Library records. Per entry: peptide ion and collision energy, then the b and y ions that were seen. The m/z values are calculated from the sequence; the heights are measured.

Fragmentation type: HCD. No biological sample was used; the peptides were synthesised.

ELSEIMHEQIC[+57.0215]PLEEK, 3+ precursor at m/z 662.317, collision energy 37
147.113 [24] "y1"
243.134 [17] "b2"
276.155 [32] "y2"
308.171 [2] "y5++"
330.166 [22] "b3"
388.186 [7] "y6++"
405.198 [26] "y3"
518.282 [15] "y4"
615.335 [100] "y5"
641.808 [36] "y10++"
707.329 [11] "y11++"
763.871 [7] "y12++"
775.365 [45] "y6"
828.392 [2] "y13++"
871.908 [11] "y14++"
888.450 [16] "y7"
1016.508 [13] "y8"
1145.551 [27] "y9"
1282.610 [12] "y10"
1413.650 [5] "y11"

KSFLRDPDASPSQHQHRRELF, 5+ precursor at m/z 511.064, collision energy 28
166.086 [26] "y1"
374.211 [9] "b6++"
374.869 [3] "y8+++"
478.916 [44] "y11+++"
480.251 [15] "b8++"
493.270 [12] "y7++"
515.769 [24] "b9++"
531.606 [3] "y13+++"
559.285 [32] "b10++"
561.799 [41] "y8++"
602.299 [26] "y15+++"
625.829 [32] "y9++"
651.328 [9] "b12++"
669.345 [32] "y10++"
692.675 [3] "y17+++"
717.871 [100] "y11++"
730.370 [18] "y18+++"
761.387 [15] "y12++"
796.906 [9] "y13++"
854.419 [6] "y14++"

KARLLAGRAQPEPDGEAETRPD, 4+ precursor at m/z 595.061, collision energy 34
134.045 [10] "y1"
231.098 [15] "y2"
344.667 [1] "y6++"
355.893 [8] "b10+++"
387.199 [9] "y3"
388.244 [2] "b11+++"
431.258 [11] "b12+++"
433.788 [1] "b8++"
469.306 [3] "b9++"
488.246 [43] "y4"
533.336 [43] "b10++"
543.739 [15] "y10++"
581.862 [4] "b11++"
599.278 [7] "y17+++"
617.289 [33] "y5"
646.383 [100] "b12++"
688.326 [39] "y6"
750.380 [1] "y21+++"
752.423 [22] "b14++"
780.934 [33] "b15++"
817.369 [5] "y7"
845.455 [24] "b16++"
874.390 [10] "y8"
880.974 [3] "b17++"
989.417 [8] "y9"
1086.470 [7] "y10"

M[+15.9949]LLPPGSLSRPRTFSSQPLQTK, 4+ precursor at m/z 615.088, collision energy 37
147.113 [48] "y1"
248.160 [33] "y2"
261.127 [69] "b2"
374.211 [54] "b3"
376.219 [13] "y3"
586.356 [12] "y5"
657.016 [8] "b18+++"
663.029 [69] "y18+++"
695.378 [100] "y12++"
712.370 [5] "b7"
733.074 [11] "y20+++"
912.486 [11] "b9"
945.513 [16] "y17++"
985.020 [11] "b18++"
994.040 [83] "y18++"
1042.566 [18] "y19++"

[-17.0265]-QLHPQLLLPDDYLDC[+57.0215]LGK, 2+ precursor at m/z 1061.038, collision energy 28
147.113 [16] "y1"
204.134 [19] "y2"
317.218 [14] "y3"
362.182 [83] "b3"
459.235 [2] "b4"
477.249 [30] "y4"
587.294 [24] "b5"
592.276 [14] "y5"
700.378 [42] "b6"
705.360 [7] "y6"
708.862 [2] "b12++"
765.404 [2] "b13++"
813.462 [60] "b7"
868.423 [19] "y7"
880.450 [29] "y15++"
926.546 [86] "b8"
948.980 [11] "y16++"
983.450 [13] "y8"
1098.477 [2] "y9"
1138.625 [8] "b10"
1195.530 [100] "y10"
1253.652 [10] "b11"
1308.614 [34] "y11"
1416.716 [6] "b12"
1421.698 [19] "y12"
1529.800 [4] "b13"
1534.782 [9] "y13"
1644.827 [8] "b14"
1662.841 [3] "y14"
1759.894 [21] "y15"
1804.857 [2] "b15"
1917.942 [3] "b16"
1974.963 [2] "b17"

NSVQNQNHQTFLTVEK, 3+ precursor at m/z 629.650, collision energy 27
147.113 [6] "y1"
202.082 [43] "b2"
276.155 [9] "y2"
301.151 [28] "b3"
375.224 [5] "y3"
429.209 [3] "b4"
476.271 [8] "y4"
551.798 [5] "y9++"
608.820 [12] "y10++"
672.849 [8] "y11++"
729.870 [66] "y12++"
736.424 [6] "y6"
793.900 [100] "y13++"
837.472 [8] "y7"
843.434 [95] "y14++"
886.950 [20] "y15++"
965.530 [4] "y8"
1102.589 [3] "y9"
1216.632 [2] "y10"

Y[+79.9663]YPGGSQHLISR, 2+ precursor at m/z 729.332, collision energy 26
262.151 [3] "y2"
375.235 [2] "y3"
407.100 [2] "b2"
488.319 [1] "y4"
526.286 [100] "y10++"
607.817 [4] "y11++"
625.378 [2] "y5"
753.437 [1] "y6"
840.469 [1] "y7"
897.490 [2] "y8"
954.512 [3] "y9"
1051.564 [9] "y10"
1083.430 [1] "b9"
1196.514 [2] "b10"

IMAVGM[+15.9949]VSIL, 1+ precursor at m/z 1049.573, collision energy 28
245.132 [14] "b2"
245.186 [3] "y2"
316.169 [38] "b3"
332.218 [3] "y3"
415.237 [21] "b4"
431.286 [6] "y4"
472.259 [14] "b5"
578.322 [8] "y5"
619.294 [100] "b6"
635.343 [12] "y6"
718.363 [91] "b7"
734.412 [12] "y7"
805.395 [46] "b8"
918.479 [28] "b9"
936.489 [3] "y9"

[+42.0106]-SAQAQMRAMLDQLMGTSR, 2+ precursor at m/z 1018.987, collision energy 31
175.119 [16] "y1"
201.087 [1] "b2"
262.151 [6] "y2"
329.146 [11] "b3"
363.199 [2] "y3"
400.183 [16] "b4"
420.220 [9] "y4"
509.234 [2] "b9++"
528.241 [4] "b5"
551.261 [6] "y5"
565.776 [2] "b10++"
659.282 [4] "b6"
664.345 [5] "y6"
689.850 [2] "y12++"
743.861 [5] "b13++"
755.370 [3] "y13++"
792.403 [100] "y7"
815.383 [7] "b7"
819.400 [2] "y14++"
854.918 [3] "y15++"
886.420 [3] "b8"
907.430 [9] "y8"
954.466 [2] "y17++"
1130.545 [7] "b10"
1151.555 [7] "y10"
1222.592 [12] "y11"
1245.571 [80] "b11"
1373.630 [5] "b12"
1486.714 [5] "b13"
1617.755 [3] "b14"
1674.776 [2] "b15"
1775.824 [2] "b16"